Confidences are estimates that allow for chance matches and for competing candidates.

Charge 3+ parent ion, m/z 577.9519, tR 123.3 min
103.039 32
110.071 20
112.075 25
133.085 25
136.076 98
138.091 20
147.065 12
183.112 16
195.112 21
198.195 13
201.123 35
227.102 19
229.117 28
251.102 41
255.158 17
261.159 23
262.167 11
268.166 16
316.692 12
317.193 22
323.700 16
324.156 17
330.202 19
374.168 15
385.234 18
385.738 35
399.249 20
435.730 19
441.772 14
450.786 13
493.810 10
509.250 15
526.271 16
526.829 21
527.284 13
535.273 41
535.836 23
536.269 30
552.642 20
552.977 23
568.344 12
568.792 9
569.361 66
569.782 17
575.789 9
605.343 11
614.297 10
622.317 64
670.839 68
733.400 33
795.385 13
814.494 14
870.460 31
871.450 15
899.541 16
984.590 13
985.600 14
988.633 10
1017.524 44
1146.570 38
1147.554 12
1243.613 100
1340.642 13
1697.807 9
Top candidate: IDYPPEFHQRPGYL
Probability correct: 99%
Modified residues: none
Elemental formula: C82H114N20O22
Monoisotopic mass: 1730.8417 Da
Explained intensity: 41%
Bond coverage: 8 of 13
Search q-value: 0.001
Protein: YTH domain-containing protein 1 (YTHDC1, Q96MU7)
Location: 551-564
Organism: Homo sapiens
Annotated peaks:
110.07 H immonium
136.08 Y immonium
201.12 a2+
229.12 b2+
324.16 internal PPE
374.17 b3-H2O+
435.73 y7++
605.34 y5+
622.32 y10++
670.84 y11++
733.40 y6+
795.39 internal PEFHQR
870.46 y7+
1017.52 y8+
1146.57 y9+
1243.61 y10+

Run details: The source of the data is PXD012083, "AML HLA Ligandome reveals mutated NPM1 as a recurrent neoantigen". Organism of origin: Homo sapiens. Experimental condition: material: peripheral blood mononuclear cells; clinical group: acute myeloid leukemia; extract: HLA-bound peptides (immunoprecipitation). A protease was not used on the sample before the peptides were measured. The fragments were produced by HCD.